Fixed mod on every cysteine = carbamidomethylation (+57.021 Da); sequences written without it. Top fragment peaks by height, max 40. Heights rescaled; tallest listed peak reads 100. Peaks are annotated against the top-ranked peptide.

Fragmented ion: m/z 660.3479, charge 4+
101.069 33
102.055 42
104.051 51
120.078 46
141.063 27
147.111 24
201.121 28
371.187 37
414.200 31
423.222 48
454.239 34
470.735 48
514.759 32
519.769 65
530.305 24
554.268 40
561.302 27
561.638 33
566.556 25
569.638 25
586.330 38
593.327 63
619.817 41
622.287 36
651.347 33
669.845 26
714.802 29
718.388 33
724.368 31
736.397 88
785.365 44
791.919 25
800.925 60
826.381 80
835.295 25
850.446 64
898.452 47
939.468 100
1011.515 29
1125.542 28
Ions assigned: y1 147.111, y12(2+) 651.347, y14(2+) 736.397, y15(2+) 800.925, y16(2+) 850.446, b5 622.287, b7 826.381, b8 939.468, b9(2+) 519.769, y15-18(2+) 791.919, internal TV 201.121, imm Q 101.069, imm E 102.055, imm M 104.051, imm F 120.078
Candidates, best first:
1) [+43.0058]-VIHDNFGIVEGLMTTVHAITATQK, 30%

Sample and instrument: Material from Homo sapiens was analysed. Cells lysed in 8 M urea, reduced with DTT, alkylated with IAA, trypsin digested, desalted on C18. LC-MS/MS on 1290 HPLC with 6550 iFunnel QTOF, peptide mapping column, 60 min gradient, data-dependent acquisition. Conditions of this sample: strain: HepaRG; material: differentiated HepaRG cells. Peptides were generated by digestion with trypsin. The measurements were made on 6550 iFunnel Q-TOF LC/MS.